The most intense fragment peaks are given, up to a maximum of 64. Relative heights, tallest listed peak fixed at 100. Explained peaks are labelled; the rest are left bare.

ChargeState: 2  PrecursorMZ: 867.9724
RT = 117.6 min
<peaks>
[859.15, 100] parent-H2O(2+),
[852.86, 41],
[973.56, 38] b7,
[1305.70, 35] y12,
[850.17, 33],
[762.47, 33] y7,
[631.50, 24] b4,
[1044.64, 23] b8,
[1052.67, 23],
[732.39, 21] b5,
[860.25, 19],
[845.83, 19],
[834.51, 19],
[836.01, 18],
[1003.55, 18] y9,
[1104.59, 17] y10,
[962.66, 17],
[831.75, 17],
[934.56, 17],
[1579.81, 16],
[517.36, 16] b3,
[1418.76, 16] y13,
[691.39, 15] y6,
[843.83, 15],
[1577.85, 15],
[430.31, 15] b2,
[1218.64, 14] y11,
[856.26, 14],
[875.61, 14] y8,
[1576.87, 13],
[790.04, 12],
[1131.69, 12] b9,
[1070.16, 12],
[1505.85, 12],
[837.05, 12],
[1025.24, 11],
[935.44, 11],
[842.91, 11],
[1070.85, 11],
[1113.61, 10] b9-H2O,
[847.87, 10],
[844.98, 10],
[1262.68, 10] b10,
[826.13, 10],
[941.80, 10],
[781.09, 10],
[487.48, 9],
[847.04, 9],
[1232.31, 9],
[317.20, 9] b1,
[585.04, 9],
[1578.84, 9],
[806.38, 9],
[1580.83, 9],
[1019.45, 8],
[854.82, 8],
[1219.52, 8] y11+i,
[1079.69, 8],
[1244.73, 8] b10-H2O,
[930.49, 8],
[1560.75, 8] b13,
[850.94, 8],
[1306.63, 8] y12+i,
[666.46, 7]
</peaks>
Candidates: {"(tmt)-SLSNTQLASMANLR": "very strong"}
Precursor mass error: +0.3 ppm
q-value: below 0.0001
Source protein: Ligand-dependent nuclear receptor-interacting factor 1 (LRIF1, Q5T3J3)
Neutral mass: 1733.930 Da
Residues whose order the peaks leave open: A11-L13

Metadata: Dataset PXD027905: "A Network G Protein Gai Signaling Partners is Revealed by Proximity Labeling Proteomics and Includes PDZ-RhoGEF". This one is from Homo sapiens. Cleavage enzyme: trypsin. For these measurements the instrument was Orbitrap Fusion and fragmentation was done by CID. The fragment scans are low resolution (about ±0.5 m/z).